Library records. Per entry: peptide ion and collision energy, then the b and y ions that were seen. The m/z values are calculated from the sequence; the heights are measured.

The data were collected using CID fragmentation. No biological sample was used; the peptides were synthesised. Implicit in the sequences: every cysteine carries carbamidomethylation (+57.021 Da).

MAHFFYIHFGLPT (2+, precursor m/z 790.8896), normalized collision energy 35
- 330.202 3 y3
- 340.144 13 b3
- 387.224 2 y4
- 399.176 1 b6²⁺
- 455.718 4 b7²⁺
- 487.212 12 b4
- 524.247 5 b8²⁺
- 534.292 8 y5
- 547.787 1 y9²⁺
- 597.781 6 b9²⁺
- 621.321 2 y10²⁺
- 626.292 41 b10²⁺
- 634.281 17 b5
- 671.351 22 y6
- 682.834 99 b11²⁺
- 689.851 100 y11²⁺
- 725.369 7 y12²⁺
- 731.360 60 b12²⁺
- 784.435 2 y7
- 797.344 6 b6
- 910.428 19 b7
- 947.499 20 y8
- 1047.487 18 b8
- 1094.567 30 y9
- 1194.555 12 b9
- 1241.635 21 y10
- 1251.577 6 b10
- 1364.661 90 b11

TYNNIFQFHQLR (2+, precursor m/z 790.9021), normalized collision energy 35
- 265.118 2 b2
- 288.203 4 y2
- 379.161 1 b3
- 416.262 16 y3
- 488.262 3 y7²⁺
- 493.204 9 b4
- 544.804 4 y8²⁺
- 553.320 33 y4
- 601.825 8 y9²⁺
- 606.288 18 b5
- 658.847 43 y10²⁺
- 700.389 34 y5
- 703.846 1 b11²⁺
- 740.378 6 y11²⁺
- 753.357 3 b6
- 828.448 31 y6
- 881.415 3 b7
- 975.516 100 y7
- 1028.484 5 b8
- 1088.600 13 y8
- 1165.542 14 b9
- 1202.643 9 y9
- 1293.601 8 b10
- 1316.686 5 y10
- 1406.685 9 b11

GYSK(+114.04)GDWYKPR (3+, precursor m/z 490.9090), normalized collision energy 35
- 221.092 7 b2
- 272.172 4 y2
- 308.124 3 b3
- 375.208 13 y5²⁺
- 400.267 4 y3
- 432.722 2 y6²⁺
- 461.233 34 y7²⁺
- 550.262 2 b4
- 563.330 2 y4
- 582.301 37 y8²⁺
- 625.817 100 y9²⁺
- 707.349 2 y10²⁺
- 722.310 4 b6
- 749.409 2 y5
- 921.458 1 y7

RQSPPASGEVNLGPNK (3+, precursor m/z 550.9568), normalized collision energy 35
- 235.130 1 b4²⁺
- 283.656 2 b5²⁺
- 285.167 1 b2
- 319.174 2 b6²⁺
- 358.208 21 y3
- 362.690 4 b7²⁺
- 371.216 8 y7²⁺
- 372.199 4 b3
- 391.201 3 b8²⁺
- 415.230 51 y4
- 435.738 2 y8²⁺
- 455.723 29 b9²⁺
- 464.248 6 y9²⁺
- 469.252 1 b4
- 505.257 32 b10²⁺
- 507.764 12 y10²⁺
- 528.314 14 y5
- 562.278 14 b11²⁺
- 618.820 100 b12²⁺
- 637.342 11 b6
- 640.336 2 y13²⁺
- 642.357 28 y6
- 647.331 45 b13²⁺
- 695.857 3 b14²⁺
- 724.374 8 b7
- 741.425 14 y7
- 752.879 20 b15²⁺
- 781.395 2 b8
- 870.468 4 y8
- 910.438 8 b9
- 927.489 2 y9
- 1014.521 1 y10

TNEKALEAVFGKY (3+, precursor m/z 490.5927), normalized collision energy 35
- 182.081 11 y1
- 257.637 11 y4²⁺
- 307.171 9 y5²⁺
- 310.176 2 y2
- 329.182 3 b6²⁺
- 342.689 11 y6²⁺
- 367.198 48 y3
- 393.703 5 b7²⁺
- 407.211 3 y7²⁺
- 429.222 29 b8²⁺
- 463.753 2 y8²⁺
- 473.235 26 b4
- 478.756 64 b9²⁺
- 514.266 100 y4
- 544.273 12 b5
- 552.290 54 b10²⁺
- 563.319 1 y10²⁺
- 613.334 20 y5
- 627.840 5 y11²⁺
- 644.848 28 b12²⁺
- 657.357 5 b6
- 684.372 9 y6
- 786.399 7 b7
- 813.414 1 y7
- 857.436 17 b8
- 956.505 9 b9

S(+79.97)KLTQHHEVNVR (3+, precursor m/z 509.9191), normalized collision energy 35
- 175.119 4 y1
- 244.153 3 y4²⁺
- 274.187 1 y2
- 296.101 2 b2
- 377.204 43 y6²⁺
- 388.230 5 y3
- 445.733 24 y7²⁺
- 456.708 9 b7²⁺
- 487.299 17 y4
- 521.229 5 b8²⁺
- 560.286 74 y9²⁺
- 570.763 2 b9²⁺
- 616.341 100 y5
- 627.785 2 b10²⁺
- 638.291 2 b5
- 677.319 15 b11²⁺
- 680.876 2 y11²⁺
- 753.400 4 y6
- 775.350 5 b6
- 890.459 2 y7